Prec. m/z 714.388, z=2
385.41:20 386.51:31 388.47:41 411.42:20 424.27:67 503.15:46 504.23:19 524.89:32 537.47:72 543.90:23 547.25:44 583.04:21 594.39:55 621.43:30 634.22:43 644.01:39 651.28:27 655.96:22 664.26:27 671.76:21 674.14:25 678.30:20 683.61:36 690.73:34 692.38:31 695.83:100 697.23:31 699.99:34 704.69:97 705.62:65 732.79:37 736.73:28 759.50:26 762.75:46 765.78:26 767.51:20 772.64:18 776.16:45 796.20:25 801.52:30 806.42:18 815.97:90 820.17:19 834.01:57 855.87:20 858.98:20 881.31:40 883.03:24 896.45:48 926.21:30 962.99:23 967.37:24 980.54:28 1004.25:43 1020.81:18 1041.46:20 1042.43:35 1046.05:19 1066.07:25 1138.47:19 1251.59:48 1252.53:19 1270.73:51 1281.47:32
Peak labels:
424.27	y3+ +YNK
537.47	y4+ +I
594.39	y5+ +G
881.31	y8+ +SSL
980.54	y9+ +V
547.25	b6+
634.22	b7+ +S
1281.47	b13+
806.42	a9+
Best hit: AFSAAVSSLGIYNK - high, 98%
Molecular formula: C65H102N16O20 | Calculated mass: 1426.7456 Da | Share of listed intensity explained: 18% | Backbone bonds with an ion: 7 of 13 | Residues the ladder does not order: A1-A5, S8-L9, Y12-N13

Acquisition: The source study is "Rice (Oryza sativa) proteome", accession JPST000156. The sample under study is from Oryza sativa. Conditions of this sample: material: undifferentiated cultured cells; extract: tryptic digest; fraction: IEF fraction 5. Enzyme used for proteolysis: trypsin. The instrument was LTQ Orbitrap. Fragment masses are of low resolution, good to about 0.5 m/z.